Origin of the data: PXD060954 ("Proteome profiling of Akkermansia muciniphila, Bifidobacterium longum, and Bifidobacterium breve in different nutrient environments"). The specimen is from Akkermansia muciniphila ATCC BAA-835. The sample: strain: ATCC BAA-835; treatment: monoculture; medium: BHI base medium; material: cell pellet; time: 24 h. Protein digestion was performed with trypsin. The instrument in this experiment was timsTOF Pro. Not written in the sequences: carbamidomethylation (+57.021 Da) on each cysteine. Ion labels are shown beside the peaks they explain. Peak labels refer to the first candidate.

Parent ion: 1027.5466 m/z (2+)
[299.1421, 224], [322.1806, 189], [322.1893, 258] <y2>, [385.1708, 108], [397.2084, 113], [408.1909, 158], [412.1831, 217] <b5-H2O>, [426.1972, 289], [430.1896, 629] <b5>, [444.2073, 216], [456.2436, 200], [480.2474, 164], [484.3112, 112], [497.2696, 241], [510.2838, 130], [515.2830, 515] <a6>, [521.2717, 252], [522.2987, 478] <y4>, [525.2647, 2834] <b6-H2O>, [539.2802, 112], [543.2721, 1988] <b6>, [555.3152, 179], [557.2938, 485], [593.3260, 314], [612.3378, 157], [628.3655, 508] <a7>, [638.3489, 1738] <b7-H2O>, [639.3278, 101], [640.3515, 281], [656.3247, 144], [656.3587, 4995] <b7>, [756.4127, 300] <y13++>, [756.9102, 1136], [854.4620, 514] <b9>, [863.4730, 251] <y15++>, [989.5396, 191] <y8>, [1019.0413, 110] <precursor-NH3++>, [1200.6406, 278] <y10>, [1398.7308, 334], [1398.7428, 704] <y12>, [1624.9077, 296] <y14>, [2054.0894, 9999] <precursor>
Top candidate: GGDVTILPTPNPEQLSLFR (fairly high, 90%)
Mods: none
Calculated mass: 2053.0844 Da
Precursor mass error: -2.8 ppm
Explained intensity: 83%
Backbone bonds with an ion: 8 of 18
Order not fixed by the main ion series: G1-V4, P8-T9, P10-N11, P12-L15, S16-L17, F18-R19